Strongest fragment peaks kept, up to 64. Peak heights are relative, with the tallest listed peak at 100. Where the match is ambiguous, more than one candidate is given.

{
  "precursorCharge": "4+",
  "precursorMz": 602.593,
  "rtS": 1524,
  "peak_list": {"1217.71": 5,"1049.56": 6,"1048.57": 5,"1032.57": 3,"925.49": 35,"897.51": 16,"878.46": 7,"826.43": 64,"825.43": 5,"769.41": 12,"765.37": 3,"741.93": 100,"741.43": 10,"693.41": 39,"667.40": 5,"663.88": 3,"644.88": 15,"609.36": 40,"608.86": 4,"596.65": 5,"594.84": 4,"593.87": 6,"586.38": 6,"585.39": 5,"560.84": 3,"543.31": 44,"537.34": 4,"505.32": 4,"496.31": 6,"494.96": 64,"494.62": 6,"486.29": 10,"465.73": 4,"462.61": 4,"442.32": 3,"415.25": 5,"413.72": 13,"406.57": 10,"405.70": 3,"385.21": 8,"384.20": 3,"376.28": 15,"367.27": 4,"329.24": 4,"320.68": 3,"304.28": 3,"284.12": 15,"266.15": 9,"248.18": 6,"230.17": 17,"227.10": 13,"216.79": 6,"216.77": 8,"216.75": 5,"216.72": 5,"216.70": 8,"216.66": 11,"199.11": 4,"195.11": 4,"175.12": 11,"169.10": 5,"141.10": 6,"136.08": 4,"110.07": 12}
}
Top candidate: [+229.1629]-GQAGPEGVPPAPEEEK[+229.1629]K[+229.1629]
Estimated probability: 99%
Next best: none
Formula: C98[13C]12H178N23[15N]3O33 | Explained intensity: 73% | Taxon: Rattus norvegicus | Neutral mass: 2406.343 Da
Annotated peaks:
internal PA-28: 141.10
internal PA: 169.10
internal PP: 195.11
internal PE-28: 199.11
internal PE: 227.10
tag ion: 230.17
internal PPA: 266.15
internal GPE: 284.12
y2^2+: 367.27
y1: 376.28
y6^3+: 406.57
b2: 415.25
y8^3+: 462.61
b3: 486.29
y9^3+: 494.96
y4^2+: 496.31
b4: 543.31
y5^2+: 560.84
y6^2+: 609.36
y7^2+: 644.88
y8^2+: 693.41
y9^2+: 741.93
b6: 769.41
b7: 826.43
a8: 897.51
b8: 925.49
y6: 1217.71

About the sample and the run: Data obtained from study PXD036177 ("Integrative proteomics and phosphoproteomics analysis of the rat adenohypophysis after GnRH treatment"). Sample source (organism): Rattus norvegicus. Experimental condition: material: adenohypophysis; multiplexed conditions: negative control and GnRH (gonadorelin) treated. Protein cleavage by trypsin. Spectra were recorded on Q Exactive HF using HCD fragmentation.